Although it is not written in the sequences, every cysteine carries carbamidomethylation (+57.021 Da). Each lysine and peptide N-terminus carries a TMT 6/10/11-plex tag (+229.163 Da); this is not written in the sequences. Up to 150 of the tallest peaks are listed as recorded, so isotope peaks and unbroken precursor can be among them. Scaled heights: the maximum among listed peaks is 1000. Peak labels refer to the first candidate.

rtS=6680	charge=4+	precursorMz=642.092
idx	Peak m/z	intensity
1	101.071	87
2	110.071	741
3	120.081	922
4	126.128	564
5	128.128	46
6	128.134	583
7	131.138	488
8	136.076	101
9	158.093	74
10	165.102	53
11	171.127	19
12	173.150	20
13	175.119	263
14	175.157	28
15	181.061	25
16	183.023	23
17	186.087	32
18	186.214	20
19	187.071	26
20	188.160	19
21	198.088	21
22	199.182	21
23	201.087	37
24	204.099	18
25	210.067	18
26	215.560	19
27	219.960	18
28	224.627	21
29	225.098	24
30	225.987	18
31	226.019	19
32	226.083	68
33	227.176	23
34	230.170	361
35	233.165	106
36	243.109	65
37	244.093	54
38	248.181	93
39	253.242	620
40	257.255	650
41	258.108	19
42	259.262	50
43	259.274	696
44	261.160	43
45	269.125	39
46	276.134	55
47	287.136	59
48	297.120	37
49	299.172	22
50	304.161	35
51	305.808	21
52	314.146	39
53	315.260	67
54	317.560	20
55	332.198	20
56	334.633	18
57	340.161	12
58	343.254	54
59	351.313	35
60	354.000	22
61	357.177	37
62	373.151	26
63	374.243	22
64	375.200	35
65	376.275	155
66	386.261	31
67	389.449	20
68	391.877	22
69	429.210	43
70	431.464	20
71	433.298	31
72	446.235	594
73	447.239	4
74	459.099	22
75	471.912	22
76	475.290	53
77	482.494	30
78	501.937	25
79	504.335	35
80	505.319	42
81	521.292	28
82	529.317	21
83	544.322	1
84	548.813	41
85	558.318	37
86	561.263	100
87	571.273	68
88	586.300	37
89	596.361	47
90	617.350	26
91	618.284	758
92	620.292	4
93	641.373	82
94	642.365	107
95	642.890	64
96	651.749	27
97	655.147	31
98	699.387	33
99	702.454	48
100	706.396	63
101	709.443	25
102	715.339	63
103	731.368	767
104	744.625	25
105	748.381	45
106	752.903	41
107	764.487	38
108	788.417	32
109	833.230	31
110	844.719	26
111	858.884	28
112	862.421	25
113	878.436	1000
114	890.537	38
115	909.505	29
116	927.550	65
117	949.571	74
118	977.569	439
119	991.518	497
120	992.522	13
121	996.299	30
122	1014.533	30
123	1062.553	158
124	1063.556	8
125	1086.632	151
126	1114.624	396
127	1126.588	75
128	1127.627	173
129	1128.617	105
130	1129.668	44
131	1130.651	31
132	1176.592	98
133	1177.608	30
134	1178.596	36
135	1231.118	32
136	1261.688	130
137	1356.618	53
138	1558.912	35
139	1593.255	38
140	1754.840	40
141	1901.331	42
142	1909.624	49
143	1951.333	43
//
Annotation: 878.436 = y8 | 120.081 = immonium F | 731.368 = y7 | 618.284 = y6 | 110.071 = immonium H | 446.235 = y4 | 128.134 = reporter ion | 126.128 = reporter ion | 991.518 = y9 | 131.138 = reporter ion | 977.569 = b5 | 1114.624 = b6 | 230.170 = intact tag | 175.119 = y1 | 1062.553 = y10 | 1086.632 = a6 | 1261.688 = b7 | 233.165 = int LF-CO | 561.263 = y5 | 1176.592 = y11 | 101.071 = immonium Q | 158.093 = y1-NH3 | 949.571 = a5 | 243.109 = int QN | 287.136 = y2-NH3 | 276.134 = int FQ | 244.093 = int GDA | 702.454 = b2 | 128.128 = reporter ion | 261.160 = int LF | 429.210 = y4-NH3 | 548.813 = b6-H2O++ | 314.146 = int QNA | 890.537 = b4 | 357.177 = int LGDA | 201.087 = int AE | 304.161 = y2 | 375.200 = y3 | 186.087 = int NA | 187.071 = int DA | 501.937 = b9+++ | 225.098 = int SH | 299.172 = int NAL | 374.243 = int LFL | 332.198 = int ALF | 258.108 = int DAA | 992.522 = y9 M+1 | 1063.556 = y10 M+1 | 447.239 = y4 M+1
Leading candidate: KDTSSHFQNALFLGDAAER
Confidence: 0.99
Modifications: only the fixed ones
Cleavages seen: 16 of 18
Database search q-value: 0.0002
Source protein: Coatomer subunit alpha (MGAL_10B085042, A0A8B6EAM9)
Organism: Mytilus galloprovincialis
Residues the ladder does not order: K1-D2, T3-S4

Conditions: Material from Mytilus galloprovincialis was analysed. Sample conditions: run type: fraction series; material: gills; mixed conditions: control, solvent control (acetone) and TDCPP 10 µg/L at 7 and 28 days; extract: high pH reversed-phase peptide fraction; fraction: fraction 7. Proteins were digested with trypsin. The peptides were measured on LTQ Orbitrap Elite.